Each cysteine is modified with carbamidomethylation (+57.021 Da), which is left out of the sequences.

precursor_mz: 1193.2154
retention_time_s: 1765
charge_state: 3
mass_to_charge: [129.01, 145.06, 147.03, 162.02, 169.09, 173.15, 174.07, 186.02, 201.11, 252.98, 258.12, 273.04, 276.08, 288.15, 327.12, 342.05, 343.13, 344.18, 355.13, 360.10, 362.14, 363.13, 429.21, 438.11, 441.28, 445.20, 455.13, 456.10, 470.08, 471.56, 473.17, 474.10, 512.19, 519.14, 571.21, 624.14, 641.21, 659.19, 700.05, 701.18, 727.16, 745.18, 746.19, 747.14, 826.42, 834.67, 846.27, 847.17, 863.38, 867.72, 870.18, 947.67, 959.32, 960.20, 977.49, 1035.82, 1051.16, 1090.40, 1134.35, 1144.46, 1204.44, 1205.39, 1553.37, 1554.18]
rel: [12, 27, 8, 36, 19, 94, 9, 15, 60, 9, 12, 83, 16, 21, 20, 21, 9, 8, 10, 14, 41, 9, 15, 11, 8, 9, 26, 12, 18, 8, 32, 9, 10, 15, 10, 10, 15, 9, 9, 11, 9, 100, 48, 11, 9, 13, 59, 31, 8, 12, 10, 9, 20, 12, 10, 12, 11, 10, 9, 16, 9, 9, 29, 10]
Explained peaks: y1-H2O 129.01, y1 147.03, a2 or b4++ 173.15, b2 201.11, y2-H2O 258.12, y2 276.08, b3 288.15, b4-H2O 327.12, a5 445.20, b5-H2O 455.13, b5 473.17, b5 iso1 474.10, y4 519.14, b7-NH3 or b12++ 624.14, b7 641.21, y6-H2O 727.16, y6 745.18, y6 iso1 746.19, y7 846.27, y7 iso1 847.17, y23+++ 947.67, y8 959.32, y8 iso1 960.20, y16++ 977.49, y26+++ 1035.82, y9 1090.40, y10 1204.44, y26++ 1553.37
Proposed sequence: SISGQPAPYSVCTYLKDDEVYNMITPEQDEK 0.90
Modified residues: only the fixed ones | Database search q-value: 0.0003

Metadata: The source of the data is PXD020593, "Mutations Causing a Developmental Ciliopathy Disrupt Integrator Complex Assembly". Species listed for the study: Drosophila melanogaster and Homo sapiens. Sample conditions: strain: S2. Digestion: trypsin. Acquisition instrument: Orbitrap Fusion. Fragment m/z values are accurate only to about 0.5.